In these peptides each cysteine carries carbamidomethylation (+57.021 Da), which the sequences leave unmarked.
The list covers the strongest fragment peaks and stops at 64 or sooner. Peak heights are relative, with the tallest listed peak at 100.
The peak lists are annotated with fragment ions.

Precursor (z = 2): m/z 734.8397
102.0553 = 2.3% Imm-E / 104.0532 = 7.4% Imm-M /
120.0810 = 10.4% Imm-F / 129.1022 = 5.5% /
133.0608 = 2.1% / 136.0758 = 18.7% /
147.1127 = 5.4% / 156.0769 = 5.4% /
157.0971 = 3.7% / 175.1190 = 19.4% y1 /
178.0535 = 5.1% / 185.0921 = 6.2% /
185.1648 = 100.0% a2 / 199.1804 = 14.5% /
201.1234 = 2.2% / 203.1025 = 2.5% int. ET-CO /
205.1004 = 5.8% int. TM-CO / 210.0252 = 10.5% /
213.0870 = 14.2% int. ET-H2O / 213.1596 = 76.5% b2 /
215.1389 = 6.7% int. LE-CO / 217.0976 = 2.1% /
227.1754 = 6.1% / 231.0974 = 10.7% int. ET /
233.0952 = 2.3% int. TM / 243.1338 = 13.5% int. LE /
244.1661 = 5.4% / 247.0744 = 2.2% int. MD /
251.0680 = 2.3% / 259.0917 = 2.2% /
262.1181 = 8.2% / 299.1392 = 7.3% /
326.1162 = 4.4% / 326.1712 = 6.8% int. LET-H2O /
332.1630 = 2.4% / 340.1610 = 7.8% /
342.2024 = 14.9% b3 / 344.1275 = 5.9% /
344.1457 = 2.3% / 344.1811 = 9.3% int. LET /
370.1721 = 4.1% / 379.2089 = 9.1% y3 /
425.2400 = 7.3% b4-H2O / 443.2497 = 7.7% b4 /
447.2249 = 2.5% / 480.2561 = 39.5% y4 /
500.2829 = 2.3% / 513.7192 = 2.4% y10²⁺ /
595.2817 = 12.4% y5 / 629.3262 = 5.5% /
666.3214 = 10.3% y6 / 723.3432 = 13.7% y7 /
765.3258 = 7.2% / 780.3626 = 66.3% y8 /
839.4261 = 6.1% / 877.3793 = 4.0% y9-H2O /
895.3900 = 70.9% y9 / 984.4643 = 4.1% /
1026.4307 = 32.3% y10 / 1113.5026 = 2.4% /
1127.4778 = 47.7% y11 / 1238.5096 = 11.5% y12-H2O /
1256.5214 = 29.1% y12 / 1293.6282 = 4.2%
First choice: VLETMDGGADTGFR - 99%
Modifications: none
Chemical formula: C61H97N17O23S
Mass error: -1.1 ppm
Backbone bonds with an ion: 11 of 13

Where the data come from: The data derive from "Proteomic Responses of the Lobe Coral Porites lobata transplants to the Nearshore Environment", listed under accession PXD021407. The specimen is from Porites lobata. The sample: material: coral fragment; extract: host S9 post-mitochondrial protein fraction, tryptic digest. Peptides were produced with trypsin as the protease. The peptide ions were fragmented by HCD; the mass spectrometer was Q Exactive.